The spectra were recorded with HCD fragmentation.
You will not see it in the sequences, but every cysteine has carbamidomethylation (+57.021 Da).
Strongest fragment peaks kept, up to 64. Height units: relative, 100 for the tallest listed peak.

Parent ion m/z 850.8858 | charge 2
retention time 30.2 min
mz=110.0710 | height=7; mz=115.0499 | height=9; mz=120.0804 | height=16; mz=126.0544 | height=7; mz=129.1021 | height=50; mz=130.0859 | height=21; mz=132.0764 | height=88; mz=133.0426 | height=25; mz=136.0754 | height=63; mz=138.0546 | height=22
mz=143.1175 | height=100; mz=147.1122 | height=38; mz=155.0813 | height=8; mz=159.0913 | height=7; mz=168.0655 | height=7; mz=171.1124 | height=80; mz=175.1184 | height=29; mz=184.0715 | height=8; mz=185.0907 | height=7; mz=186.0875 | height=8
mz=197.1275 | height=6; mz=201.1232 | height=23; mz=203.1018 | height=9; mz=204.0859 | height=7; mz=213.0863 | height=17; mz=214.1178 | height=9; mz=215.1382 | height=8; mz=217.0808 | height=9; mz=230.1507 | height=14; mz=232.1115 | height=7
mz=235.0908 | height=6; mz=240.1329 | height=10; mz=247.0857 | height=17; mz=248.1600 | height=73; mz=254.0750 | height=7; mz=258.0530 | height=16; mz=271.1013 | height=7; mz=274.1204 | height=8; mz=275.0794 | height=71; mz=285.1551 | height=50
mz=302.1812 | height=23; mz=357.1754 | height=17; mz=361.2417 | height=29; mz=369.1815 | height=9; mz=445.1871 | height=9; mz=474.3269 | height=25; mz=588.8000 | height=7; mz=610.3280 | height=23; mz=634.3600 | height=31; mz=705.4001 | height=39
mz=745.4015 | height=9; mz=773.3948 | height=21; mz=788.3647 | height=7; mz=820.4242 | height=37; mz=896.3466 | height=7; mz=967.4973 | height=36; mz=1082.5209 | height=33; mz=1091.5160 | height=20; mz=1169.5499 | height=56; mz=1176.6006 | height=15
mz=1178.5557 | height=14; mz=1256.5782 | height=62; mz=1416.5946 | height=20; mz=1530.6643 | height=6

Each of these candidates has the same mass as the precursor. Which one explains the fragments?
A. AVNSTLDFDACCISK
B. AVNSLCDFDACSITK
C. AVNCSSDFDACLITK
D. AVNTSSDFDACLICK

Option C, AVNCSSDFDACLITK.

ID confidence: 99%
Peaks accounted for: imm F 120.08, y1-18 129.10, y1-17 130.09, imm C(cam) 133.04, a2 143.12, y1 147.11, b2 171.11, internal IT-18 197.13, internal VN 214.12, internal IT 215.14, y2-18 230.15, internal NC-28 247.09, y2 248.16, internal CL 274.12, internal NC 275.08, b3 285.16, y3 361.24, b4 445.19, y4 474.33, y5 634.36, y6 705.40, y7 820.42, y8 967.50, y9 1082.52, y10 1169.55, y11 1256.58, y12 1416.59, y13 1530.66